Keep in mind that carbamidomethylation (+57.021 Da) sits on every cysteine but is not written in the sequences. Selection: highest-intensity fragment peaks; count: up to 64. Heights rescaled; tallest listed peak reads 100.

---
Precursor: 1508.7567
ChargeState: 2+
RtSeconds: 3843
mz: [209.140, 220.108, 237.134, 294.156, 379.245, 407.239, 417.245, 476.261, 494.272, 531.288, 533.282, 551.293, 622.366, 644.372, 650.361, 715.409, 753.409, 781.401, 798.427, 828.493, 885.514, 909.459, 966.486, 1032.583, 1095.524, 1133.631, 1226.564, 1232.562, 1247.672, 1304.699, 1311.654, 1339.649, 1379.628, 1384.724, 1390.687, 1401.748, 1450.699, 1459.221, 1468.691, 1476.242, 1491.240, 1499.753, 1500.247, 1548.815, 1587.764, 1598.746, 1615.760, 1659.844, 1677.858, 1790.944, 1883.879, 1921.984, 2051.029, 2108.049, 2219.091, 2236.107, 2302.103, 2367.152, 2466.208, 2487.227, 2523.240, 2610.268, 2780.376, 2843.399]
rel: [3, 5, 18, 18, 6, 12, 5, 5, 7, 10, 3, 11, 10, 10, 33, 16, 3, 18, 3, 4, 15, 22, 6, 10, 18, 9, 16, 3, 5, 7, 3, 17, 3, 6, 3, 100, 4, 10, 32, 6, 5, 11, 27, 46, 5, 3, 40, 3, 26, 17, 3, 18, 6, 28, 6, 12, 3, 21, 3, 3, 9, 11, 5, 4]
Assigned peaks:
ion	m/z
y3 +LER	417.245
y4 +N	531.288
y5 +L	644.372
y6 +A	715.409
y7 +L	828.493
y8 +G	885.514
y9 +F	1032.583
y10 +T	1133.631
y11 +N	1247.672
y12 +G	1304.699
y13 +P	1401.748
y14 +F	1548.815
y15 +E	1677.858
y16 +L	1790.944
y17 +M	1921.984
y18 +E	2051.029
y19 +G	2108.049
y20 +Q	2236.107
y21 +M	2367.152
y22 +V	2466.208
y23 +G	2523.240
y24 +S	2610.268
y26 +GL	2780.376
y26 2+	1390.687
y27 2+ +H	1459.221
b2 +VH	237.134
b3 +G	294.156
b4 +L	407.239
b5 +S	494.272
b6 +G	551.293
b7 +V	650.361
b8 +M	781.401
b9 +Q	909.459
b10 +G	966.486
b11 +E	1095.524
b12 +M	1226.564
b13 +L	1339.649
b14 +E	1468.691
b15 +F	1615.760
b18 +PGN	1883.879
b22	2302.103
y13-NH3	1384.724
y15-H2O	1659.844
y20-NH3	2219.091
b5-H2O	476.261
b6-H2O	533.282
b15-NH3	1598.746
a2	209.140
a4	379.245
a7	622.366
a8	753.409
a13	1311.654
a15	1587.764
prec-H2O 2+	1499.753
prec-NH3 2+	1500.247
Candidate: VHGLSGVMQGEMLEFPGNTFGLALNLER
Confidence: 0.99
Alternatives: none found
Mods: none | Chemical formula: C133H210N36O40S2 | Mass error: +1.4 ppm | Explained intensity: 96% | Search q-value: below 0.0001 | Species: Cupriavidus necator | Measured neutral mass: 3015.499 Da

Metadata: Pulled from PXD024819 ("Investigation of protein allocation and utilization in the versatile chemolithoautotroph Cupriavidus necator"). The sample is from Cupriavidus necator H16. The study asks how the chemolithoautotroph Cupriavidus necator H16 allocates its proteome across growth conditions. Cells were grown in chemostats limited by fructose, formate, succinate or ammonium, with the dilution (growth) rate raised stepwise from 0.05 to 0.25 per hour. Steady-state proteomes were quantified label-free and used to constrain a resource balance analysis model. Sample details: strain: H16 (DSM 428); genome: GCA_000009285.2; material: whole cells; setting: chemostat steady state; medium: minimal medium, ammonium limitation (fructose carbon source); dilution rate: 0.20 per hour. The proteins had been digested by trypsin. Spectra were acquired by HCD fragmentation; the instrument was Q Exactive HF.